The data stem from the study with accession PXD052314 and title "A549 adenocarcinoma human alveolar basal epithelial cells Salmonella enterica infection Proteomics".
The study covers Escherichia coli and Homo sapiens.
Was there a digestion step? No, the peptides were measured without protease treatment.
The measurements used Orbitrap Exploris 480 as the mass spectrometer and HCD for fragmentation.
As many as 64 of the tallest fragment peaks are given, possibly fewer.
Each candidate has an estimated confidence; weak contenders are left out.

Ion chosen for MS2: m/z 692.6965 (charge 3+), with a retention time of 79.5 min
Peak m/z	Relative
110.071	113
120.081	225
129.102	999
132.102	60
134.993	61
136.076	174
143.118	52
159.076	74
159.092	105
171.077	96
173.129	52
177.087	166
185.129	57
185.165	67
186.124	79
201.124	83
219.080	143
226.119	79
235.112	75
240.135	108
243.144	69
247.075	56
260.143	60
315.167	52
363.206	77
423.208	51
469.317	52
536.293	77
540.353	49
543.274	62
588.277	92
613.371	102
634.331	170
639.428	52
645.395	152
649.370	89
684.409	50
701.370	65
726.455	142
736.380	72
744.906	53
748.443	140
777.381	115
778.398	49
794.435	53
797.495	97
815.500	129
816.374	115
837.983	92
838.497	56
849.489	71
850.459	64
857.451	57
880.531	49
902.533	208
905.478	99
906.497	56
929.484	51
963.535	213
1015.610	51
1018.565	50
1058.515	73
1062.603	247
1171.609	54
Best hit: DMNKVLDLELKGDIEKCL
Conf.: confident, 99%
Other possibilities: nothing close
Mods: none
Chemical formula: C89H154N22O30S2
Mass error: +1.6 ppm
Intensity explained: 20%
Cleavages seen: 12 of 17
From protein: Annexin A1 (ANXA1, P04083)
Species: Homo sapiens
Fragment annotation:
132.102 y(1)
219.080 a(2)
235.112 y(2)
247.075 b(2)
363.206 y(3)
588.277 b(5)
701.370 b(6)
736.380 b(13) 2+
744.906 y(13) 2+
777.381 y(7)
794.435 y(14) 2+
849.489 y(15)-H2O 2+
857.451 b(15) 2+
905.478 y(8)
906.497 y(16)-H2O 2+
929.484 b(8)
1018.565 y(9)
1058.515 b(9)
1171.609 b(10)
Another precursor seems to contribute: MKYILVTGGVISGIGKGIIAS, charge 3, m/z 693.08; its peaks: y(2) 177.087, b(2) 260.143, b(3) 423.208, b(4) 536.293, y(7) 645.395, b(6) 748.443, y(9) 815.500, y(10) 902.533, b(9) 963.535, y(11) 1015.610, b(10) 1062.603